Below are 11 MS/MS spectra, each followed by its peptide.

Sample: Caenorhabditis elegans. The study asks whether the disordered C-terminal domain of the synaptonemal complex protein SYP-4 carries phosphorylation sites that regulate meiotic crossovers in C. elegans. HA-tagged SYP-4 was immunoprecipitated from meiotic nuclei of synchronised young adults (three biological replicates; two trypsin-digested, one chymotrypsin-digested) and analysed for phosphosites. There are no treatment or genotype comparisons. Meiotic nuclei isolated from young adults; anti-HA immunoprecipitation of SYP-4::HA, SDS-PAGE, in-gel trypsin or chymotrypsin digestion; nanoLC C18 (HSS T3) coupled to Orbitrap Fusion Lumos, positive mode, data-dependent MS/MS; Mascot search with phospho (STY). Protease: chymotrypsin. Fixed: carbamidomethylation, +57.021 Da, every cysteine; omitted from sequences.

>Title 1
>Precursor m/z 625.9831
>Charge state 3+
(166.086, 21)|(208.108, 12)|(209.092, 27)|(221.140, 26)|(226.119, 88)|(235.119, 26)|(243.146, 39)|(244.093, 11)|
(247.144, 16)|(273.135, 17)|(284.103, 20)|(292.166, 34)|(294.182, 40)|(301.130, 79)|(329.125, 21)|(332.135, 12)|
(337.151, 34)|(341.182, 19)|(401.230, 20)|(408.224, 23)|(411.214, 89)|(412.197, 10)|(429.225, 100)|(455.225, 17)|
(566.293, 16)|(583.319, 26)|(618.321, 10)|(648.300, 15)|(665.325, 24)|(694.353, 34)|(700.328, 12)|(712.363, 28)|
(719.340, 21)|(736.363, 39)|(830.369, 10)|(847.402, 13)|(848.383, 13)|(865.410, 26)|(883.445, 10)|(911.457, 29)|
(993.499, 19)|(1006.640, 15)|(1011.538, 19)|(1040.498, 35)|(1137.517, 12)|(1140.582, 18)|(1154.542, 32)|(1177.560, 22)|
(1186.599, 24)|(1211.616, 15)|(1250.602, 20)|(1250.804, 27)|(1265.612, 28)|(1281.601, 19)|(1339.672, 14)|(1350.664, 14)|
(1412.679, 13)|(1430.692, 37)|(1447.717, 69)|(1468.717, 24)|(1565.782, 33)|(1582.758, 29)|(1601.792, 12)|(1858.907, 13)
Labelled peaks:
- 429.225: b3
- 411.214: b3-H2O
- 301.130: int(YH)
- 1447.717: y13
- 294.182: y2
- 243.146: int(KN)
- 736.363: y7
- 1430.692: y13-NH3
- 292.166: b2
- 1582.758: b14
- 712.363: int(PDKNKE)
- 235.119: int(HP)
- 865.410: y8
- 583.319: int(PDKNK)
- 665.325: y6
- 1468.717: b13
- 408.224: y3
- 166.086: y1
- 719.340: y7-NH3
- 401.230: a3
- 341.182: int(PDK)
- 993.499: y9
- 1011.538: b8
- 1140.582: b9
- 273.135: int(YH-CO)
- 455.225: int(PDKN)
- 648.300: y6-NH3
- 1211.616: b10
- 1350.664: y12
- 1339.672: b12
- 848.383: y8-NH3
- 847.402: y8-H2O
- 244.093: int(EN)
- 618.321: y11++
- 883.445: b7
- 412.197: b3-NH3
Interpretation: KYHPDKNKEAGAENKF
Assignment confidence: very strong
Other contenders: none
Formula: C83H126N24O26 | Intensity explained: 61% | Bond coverage: 12 of 15 | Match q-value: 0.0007 | Residues the ladder does not order: K1-Y2, K6-N7, G11-A12

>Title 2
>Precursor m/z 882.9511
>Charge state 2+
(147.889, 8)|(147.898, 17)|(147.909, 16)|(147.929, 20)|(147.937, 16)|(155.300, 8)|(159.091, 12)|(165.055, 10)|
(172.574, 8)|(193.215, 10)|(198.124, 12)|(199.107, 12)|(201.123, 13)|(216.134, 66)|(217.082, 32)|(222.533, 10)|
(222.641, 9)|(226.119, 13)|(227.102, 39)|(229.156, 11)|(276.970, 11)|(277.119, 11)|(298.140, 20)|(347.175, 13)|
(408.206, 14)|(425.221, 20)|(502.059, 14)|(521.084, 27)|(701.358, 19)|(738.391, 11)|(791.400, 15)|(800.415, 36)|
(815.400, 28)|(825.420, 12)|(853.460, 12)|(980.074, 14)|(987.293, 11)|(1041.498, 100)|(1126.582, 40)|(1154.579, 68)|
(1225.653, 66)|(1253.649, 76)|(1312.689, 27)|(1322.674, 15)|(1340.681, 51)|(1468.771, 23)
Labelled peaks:
- 1041.498: b9
- 1253.649: b11
- 1154.579: b10
- 1225.653: a11
- 216.134: int(SK)
- 1340.681: b12
- 1126.582: a10
- 227.102: int(PE)
- 800.415: b14++
- 217.082: b2
- 815.400: b7
- 1312.689: a12
- 1468.771: b13
- 425.221: y3
- 701.358: b6
- 791.400: b14-H2O++
- 1322.674: b12-H2O
- 408.206: b7++
- 347.175: int(SKM)
- 201.123: int(IS)
- 198.124: int(SK-H2O)
- 199.107: int(PE-CO)
Interpretation: SEISQRNPELVSKMF
Assignment confidence: very strong
Other contenders: none
Formula: C76H125N21O25S | Intensity explained: 72% | Bond coverage: 9 of 14 | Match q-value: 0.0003 | Residues the ladder does not order: S1-E2, I3-R6, P8-E9

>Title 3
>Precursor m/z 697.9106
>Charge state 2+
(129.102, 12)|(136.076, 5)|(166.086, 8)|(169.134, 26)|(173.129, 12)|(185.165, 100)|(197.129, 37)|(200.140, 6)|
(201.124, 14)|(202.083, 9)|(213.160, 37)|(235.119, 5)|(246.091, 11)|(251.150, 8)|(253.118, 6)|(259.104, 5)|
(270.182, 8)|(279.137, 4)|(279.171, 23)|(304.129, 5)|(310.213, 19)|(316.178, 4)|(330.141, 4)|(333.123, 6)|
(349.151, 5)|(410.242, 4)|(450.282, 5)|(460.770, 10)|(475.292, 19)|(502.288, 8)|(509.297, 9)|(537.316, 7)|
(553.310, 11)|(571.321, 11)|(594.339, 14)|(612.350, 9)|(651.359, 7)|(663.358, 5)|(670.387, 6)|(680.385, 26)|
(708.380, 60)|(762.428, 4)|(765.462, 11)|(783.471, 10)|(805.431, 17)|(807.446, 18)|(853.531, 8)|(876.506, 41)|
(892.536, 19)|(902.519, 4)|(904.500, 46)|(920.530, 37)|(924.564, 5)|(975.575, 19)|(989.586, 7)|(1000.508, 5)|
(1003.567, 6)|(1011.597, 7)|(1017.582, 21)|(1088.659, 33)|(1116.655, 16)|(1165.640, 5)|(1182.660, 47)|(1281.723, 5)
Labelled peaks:
- 185.165: a2
- 1182.660: y11
- 213.160: b2
- 197.129: int(PV)
- 920.530: b9
- 1088.659: a11
- 169.134: int(PV-CO)
- 279.171: y2
- 1017.582: b10
- 475.292: y4
- 892.536: a9
- 310.213: int(PVL)
- 1116.655: b11
- 765.462: b8-H2O
- 460.770: b9++
- 783.471: b8
- 202.083: int(NS)
- 612.350: y5
- 509.297: b10++
- 270.182: b3
- 251.150: int(LH)
- 853.531: y7
- 166.086: y1
- 989.586: a10
- 1011.597: y9
- 670.387: b7
- 200.140: int(AK)
- 235.119: int(HP)
- 924.564: y8
- 1165.640: y11-NH3
- 259.104: int(GNS)
- 450.282: int(AKLH)
- 1281.723: y12
- 902.519: b9-H2O
- 330.141: int(GNSA)
Interpretation: IVGNSAKLHPVLF
Assignment confidence: very strong
Other contenders: none
Formula: C66H107N17O16 | Intensity explained: 60% | Bond coverage: 12 of 12 | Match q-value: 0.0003 | Residues the ladder does not order: none

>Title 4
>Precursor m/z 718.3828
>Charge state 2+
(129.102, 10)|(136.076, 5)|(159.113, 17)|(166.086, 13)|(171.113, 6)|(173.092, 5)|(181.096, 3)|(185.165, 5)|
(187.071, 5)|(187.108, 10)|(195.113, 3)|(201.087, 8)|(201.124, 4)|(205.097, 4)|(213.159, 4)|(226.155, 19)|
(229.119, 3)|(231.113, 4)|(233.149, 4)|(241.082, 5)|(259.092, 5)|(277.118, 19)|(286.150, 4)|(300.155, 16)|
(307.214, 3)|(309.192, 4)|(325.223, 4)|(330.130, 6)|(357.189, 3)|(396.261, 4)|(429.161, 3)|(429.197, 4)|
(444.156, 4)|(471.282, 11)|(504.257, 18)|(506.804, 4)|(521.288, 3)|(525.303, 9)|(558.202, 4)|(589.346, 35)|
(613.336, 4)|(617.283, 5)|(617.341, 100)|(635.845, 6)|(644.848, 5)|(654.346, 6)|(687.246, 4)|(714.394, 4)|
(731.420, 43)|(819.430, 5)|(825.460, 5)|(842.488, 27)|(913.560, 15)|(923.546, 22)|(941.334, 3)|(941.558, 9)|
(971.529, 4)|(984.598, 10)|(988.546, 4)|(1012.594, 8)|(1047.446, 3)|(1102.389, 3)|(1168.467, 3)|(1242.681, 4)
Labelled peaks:
- 617.341: b5
- 589.346: a5
- 842.488: b7
- 923.546: b8-H2O
- 277.118: y2-H2O
- 226.155: int(PK)
- 504.257: b4
- 300.155: int(VAE)
- 913.560: a8
- 166.086: y1
- 471.282: b8++
- 984.598: a9
- 525.303: int(PKVAE)
- 941.558: b8
- 201.087: int(EA)
- 1012.594: b9
- 654.346: int(PKVAEE)
- 330.130: int(AEE)
- 171.113: int(VA)
- 635.845: b11++
- 259.092: int(EE)
- 819.430: y7
- 241.082: int(EE-H2O)
- 173.092: int(EA-CO)
- 825.460: b7-NH3
- 714.394: b6
- 396.261: int(PKVA)
- 325.223: int(PKV)
- 506.804: b9++
- 286.150: b2
- 429.197: int(VAEE)
- 357.189: b3
Interpretation: REAFLPKVAEEF
Assignment confidence: very strong
Other contenders: none
Formula: C67H102N16O19 | Intensity explained: 69% | Bond coverage: 9 of 11 | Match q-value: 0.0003 | Residues the ladder does not order: R1-E2

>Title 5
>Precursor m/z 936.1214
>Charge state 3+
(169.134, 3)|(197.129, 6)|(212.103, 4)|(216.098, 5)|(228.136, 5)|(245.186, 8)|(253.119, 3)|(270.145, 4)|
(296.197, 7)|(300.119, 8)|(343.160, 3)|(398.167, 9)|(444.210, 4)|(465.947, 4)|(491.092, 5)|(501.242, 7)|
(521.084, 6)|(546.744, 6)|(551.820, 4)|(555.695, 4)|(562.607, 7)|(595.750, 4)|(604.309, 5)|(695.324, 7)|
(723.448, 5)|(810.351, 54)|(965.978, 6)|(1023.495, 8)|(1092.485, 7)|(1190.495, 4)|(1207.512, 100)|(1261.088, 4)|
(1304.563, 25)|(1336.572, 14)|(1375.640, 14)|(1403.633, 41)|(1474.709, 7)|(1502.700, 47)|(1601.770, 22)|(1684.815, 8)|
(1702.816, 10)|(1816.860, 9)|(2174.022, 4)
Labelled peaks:
- 1207.512: b11
- 810.351: b7
- 1502.700: b14
- 1403.633: b13
- 1304.563: b12
- 1601.770: b15
- 1375.640: a13
- 1702.816: b16
- 398.167: int(DPNA)
- 1816.860: b17
- 1684.815: b16-H2O
- 245.186: y2
- 501.242: b4
- 1092.485: b10
- 296.197: int(PVV)
- 1474.709: a14
- 695.324: b6
- 197.129: int(PV)
- 546.744: b10++
- 228.136: int(NI)
- 216.098: int(SQ)
- 1190.495: b11-NH3
- 444.210: int(TNID)
- 2174.022: b20
- 595.750: b11-NH3++
- 212.103: int(PN)
- 169.134: int(PV-CO)
- 343.160: int(NID)
Interpretation: RSQEGHDPNADPVVVTNIDESETALL
Assignment confidence: very strong
Other contenders: none
Formula: C117H188N34O46 | Intensity explained: 84% | Bond coverage: 13 of 25 | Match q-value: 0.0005 | Residues the ladder does not order: R1-E4, G5-H6, P8-A10, I18-E20, S21-A24

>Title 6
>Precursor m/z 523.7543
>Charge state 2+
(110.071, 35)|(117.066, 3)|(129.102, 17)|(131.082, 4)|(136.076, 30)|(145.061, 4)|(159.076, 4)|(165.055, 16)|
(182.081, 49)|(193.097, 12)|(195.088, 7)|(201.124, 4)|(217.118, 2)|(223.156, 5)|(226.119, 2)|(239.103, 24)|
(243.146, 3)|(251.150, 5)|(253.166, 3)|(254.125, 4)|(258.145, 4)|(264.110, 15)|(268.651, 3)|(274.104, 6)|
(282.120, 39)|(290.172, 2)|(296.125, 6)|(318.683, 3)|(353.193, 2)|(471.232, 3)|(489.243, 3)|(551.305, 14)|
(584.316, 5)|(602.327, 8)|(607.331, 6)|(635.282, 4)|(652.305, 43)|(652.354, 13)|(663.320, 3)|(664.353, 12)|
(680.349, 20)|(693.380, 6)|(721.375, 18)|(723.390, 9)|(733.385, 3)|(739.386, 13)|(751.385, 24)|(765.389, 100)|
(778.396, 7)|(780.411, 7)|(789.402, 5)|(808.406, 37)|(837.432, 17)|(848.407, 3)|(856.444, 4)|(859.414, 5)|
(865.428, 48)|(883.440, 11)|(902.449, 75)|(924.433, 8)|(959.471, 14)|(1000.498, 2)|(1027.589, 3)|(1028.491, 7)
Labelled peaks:
- 765.389: y7
- 902.449: y8
- 182.081: y1
- 865.428: b9
- 652.305: y6
- 282.120: b3
- 808.406: b8
- 110.071: immonium H
- 136.076: immonium Y
- 751.385: b7
- 239.103: y2
- 680.349: b6
- 837.432: a9
- 264.110: b3-H2O
- 551.305: b5
- 959.471: y9
- 652.354: a6
- 723.390: a7
- 780.411: a8
- 195.088: int(GH)
- 296.125: y3
- 251.150: int(HL)
- 223.156: int(HL-CO)
- 145.061: b2
- 635.282: y6-NH3
- 254.125: a3
- 117.066: a2
- 848.407: b9-NH3
- 663.320: b6-NH3
- 471.232: y9-H2O++
Interpretation: SGHLREAGGY
Assignment confidence: very strong
Other contenders: none
Formula: C44H67N15O15 | Intensity explained: 75% | Bond coverage: 9 of 9 | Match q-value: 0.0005 | Residues the ladder does not order: none

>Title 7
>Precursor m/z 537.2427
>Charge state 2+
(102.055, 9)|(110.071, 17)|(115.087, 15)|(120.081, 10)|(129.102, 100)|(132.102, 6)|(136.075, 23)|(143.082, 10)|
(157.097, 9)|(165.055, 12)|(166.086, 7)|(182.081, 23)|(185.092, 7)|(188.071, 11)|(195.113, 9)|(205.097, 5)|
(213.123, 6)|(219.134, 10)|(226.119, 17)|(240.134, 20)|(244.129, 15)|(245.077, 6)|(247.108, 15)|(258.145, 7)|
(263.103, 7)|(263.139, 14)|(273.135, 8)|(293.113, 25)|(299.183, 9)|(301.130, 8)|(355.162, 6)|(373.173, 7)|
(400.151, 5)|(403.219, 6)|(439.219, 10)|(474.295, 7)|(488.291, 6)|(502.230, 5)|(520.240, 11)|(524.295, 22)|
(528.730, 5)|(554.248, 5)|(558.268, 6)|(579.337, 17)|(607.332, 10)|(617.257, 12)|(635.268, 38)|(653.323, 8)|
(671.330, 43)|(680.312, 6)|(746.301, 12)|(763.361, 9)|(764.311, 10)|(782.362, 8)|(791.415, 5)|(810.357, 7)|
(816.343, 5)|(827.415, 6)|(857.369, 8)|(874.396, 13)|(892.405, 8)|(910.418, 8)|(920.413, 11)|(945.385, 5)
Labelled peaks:
- 635.268: b5
- 293.113: y2-H2O
- 182.081: y1
- 136.075: immonium Y
- 240.134: b2-H2O
- 874.396: b7-H2O
- 617.257: b5-H2O
- 520.240: b4
- 120.081: immonium F
- 439.219: y3
- 763.361: b6
- 102.055: immonium E
- 892.405: b7
- 258.145: b2
- 373.173: b3
- 355.162: b3-H2O
- 502.230: b4-H2O
- 528.730: precursor-NH3++
- 816.343: y6
- 945.385: y7
- 554.248: y4
Interpretation: KEDFDKEY
Assignment confidence: very strong
Other contenders: none
Formula: C48H68N10O18 | Intensity explained: 32% | Bond coverage: 7 of 7 | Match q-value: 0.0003 | Residues the ladder does not order: none

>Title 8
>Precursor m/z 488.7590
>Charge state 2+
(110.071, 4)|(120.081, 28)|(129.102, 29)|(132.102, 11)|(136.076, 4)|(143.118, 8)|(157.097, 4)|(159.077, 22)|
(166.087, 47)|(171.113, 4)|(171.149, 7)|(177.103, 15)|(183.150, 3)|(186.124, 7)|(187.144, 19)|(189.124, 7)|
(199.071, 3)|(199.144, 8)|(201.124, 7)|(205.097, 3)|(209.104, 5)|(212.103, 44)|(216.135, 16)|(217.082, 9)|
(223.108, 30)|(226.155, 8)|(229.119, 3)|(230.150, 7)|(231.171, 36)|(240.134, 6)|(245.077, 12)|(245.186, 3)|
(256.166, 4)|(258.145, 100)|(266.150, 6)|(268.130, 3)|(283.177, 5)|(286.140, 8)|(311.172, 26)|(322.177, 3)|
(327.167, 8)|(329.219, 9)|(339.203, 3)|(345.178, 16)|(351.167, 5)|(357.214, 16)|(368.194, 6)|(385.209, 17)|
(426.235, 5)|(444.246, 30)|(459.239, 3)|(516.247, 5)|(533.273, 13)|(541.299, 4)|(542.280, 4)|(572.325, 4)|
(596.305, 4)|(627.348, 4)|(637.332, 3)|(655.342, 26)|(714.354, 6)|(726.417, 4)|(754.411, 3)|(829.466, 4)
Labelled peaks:
- 166.087: y1
- 444.246: b4
- 223.108: y2
- 120.081: immonium F
- 655.342: b6
- 311.172: int(VPN)
- 357.214: int(KEV)
- 345.178: b3
- 216.135: b2
- 533.273: y5
- 327.167: b3-H2O
- 368.194: int(PNVG)
- 426.235: b4-H2O
- 516.247: y5-NH3
- 541.299: b5
- 726.417: a7
- 627.348: a6
- 339.203: int(KEV-H2O)
- 205.097: y2-H2O
- 322.177: y3
- 754.411: b7
- 637.332: b6-H2O
Interpretation: SKEVPNVGF
Assignment confidence: very strong
Other contenders: none
Formula: C44H69N11O14 | Intensity explained: 38% | Bond coverage: 7 of 8 | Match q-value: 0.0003 | Residues the ladder does not order: S1-K2

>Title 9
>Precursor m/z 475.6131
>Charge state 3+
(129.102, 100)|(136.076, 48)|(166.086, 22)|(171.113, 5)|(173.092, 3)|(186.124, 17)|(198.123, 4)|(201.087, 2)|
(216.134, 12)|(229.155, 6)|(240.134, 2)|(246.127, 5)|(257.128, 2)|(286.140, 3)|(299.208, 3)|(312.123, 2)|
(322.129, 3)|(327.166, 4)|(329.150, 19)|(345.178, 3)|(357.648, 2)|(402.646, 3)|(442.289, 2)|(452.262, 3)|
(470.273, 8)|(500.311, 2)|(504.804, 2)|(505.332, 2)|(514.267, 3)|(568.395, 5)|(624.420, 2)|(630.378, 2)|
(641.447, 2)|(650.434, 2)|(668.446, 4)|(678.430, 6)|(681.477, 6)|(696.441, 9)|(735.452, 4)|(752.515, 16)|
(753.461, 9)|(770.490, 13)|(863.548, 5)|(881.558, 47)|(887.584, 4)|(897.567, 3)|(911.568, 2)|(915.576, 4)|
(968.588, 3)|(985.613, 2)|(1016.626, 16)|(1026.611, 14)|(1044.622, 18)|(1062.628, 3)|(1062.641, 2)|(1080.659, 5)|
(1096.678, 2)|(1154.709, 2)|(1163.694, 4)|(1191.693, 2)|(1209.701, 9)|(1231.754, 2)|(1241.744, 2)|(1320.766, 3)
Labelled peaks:
- 136.076: immonium Y
- 166.086: y1
- 329.150: y2
- 216.134: b2
- 1209.701: y10
- 470.273: int(EALR)
- 1080.659: y9
- 198.123: b2-H2O
- 327.166: b3-H2O
- 968.588: b9
- 345.178: b3
- 299.208: int(IGK)
- 1320.766: y11-NH3
- 173.092: b3++
- 514.267: y4
- 1191.693: y10-H2O
- 911.568: b8
- 1096.678: b10
- 630.378: b11++
- 1241.744: b11-H2O
Interpretation: SKEALRIIGKYF
Assignment confidence: very strong
Other contenders: none
Formula: C67H109N17O17 | Intensity explained: 30% | Bond coverage: 6 of 11 | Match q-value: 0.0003 | Residues the ladder does not order: S1-K2, A4-I8

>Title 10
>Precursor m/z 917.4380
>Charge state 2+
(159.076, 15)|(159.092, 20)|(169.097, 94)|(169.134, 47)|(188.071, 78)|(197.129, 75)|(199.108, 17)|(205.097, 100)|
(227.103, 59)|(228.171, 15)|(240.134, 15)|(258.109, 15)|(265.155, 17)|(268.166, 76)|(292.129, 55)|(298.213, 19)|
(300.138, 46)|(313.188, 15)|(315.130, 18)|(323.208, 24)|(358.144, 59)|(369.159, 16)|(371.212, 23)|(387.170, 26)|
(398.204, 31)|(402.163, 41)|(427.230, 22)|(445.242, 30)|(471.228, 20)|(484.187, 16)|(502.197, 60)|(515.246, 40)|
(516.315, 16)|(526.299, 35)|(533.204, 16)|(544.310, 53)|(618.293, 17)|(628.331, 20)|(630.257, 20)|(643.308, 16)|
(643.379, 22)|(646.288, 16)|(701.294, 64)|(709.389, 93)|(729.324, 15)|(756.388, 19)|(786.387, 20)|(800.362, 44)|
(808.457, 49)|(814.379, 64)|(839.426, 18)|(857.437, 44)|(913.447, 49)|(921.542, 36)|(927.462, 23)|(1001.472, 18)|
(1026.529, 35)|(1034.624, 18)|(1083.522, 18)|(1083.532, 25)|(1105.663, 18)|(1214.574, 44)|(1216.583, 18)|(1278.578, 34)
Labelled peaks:
- 205.097: y1
- 292.129: y2
- 1214.574: b11
- 857.437: b8
- 1083.532: b10
- 159.092: immonium W
- 756.388: b7
- 839.426: b8-H2O
- 643.308: b6
Interpretation: AKQEADLTPEMIASGSW
Assignment confidence: strong
Other contenders: none
Formula: C79H124N20O28S | Intensity explained: 15% | Bond coverage: 7 of 16 | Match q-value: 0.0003 | Residues the ladder does not order: A1-D6, P9-E10, I12-G15

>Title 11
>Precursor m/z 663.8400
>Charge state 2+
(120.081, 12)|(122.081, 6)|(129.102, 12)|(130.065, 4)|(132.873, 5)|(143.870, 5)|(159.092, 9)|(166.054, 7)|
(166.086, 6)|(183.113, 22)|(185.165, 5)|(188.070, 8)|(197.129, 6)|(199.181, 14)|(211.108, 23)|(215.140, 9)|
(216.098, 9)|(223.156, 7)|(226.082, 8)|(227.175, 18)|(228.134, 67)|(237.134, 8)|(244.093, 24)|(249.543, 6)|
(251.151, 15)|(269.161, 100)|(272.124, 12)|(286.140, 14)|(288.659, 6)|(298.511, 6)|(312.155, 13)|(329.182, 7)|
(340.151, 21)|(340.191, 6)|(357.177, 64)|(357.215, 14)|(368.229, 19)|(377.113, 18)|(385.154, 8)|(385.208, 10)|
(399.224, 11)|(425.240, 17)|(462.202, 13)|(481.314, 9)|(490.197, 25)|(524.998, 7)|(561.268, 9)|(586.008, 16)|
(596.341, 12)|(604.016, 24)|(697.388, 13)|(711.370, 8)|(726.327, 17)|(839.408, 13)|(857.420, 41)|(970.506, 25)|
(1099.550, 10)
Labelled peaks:
- 269.161: y2
- 228.134: b2
- 357.177: b3
- 857.420: y7
- 490.197: int(ICTD)
- 970.506: y8
- 244.093: int(NE)
- 211.108: b2-NH3
- 340.151: b3-NH3
- 368.229: y3
- 377.113: int(CTD)
- 251.151: y2-H2O
- 839.408: y7-H2O
- 697.388: y6
- 596.341: y5
- 1099.550: y9
- 216.098: int(NE-CO)
- 481.314: y4
- 237.134: int(VH)
- 226.082: int(NE-H2O)
- 329.182: a3
- 340.191: y6-H2O++
Interpretation: LNEICTDIVHL
Assignment confidence: very strong
Other contenders: none
Formula: C57H95N15O19S | Intensity explained: 59% | Bond coverage: 8 of 10 | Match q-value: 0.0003 | Residues the ladder does not order: L1-N2, H10-L11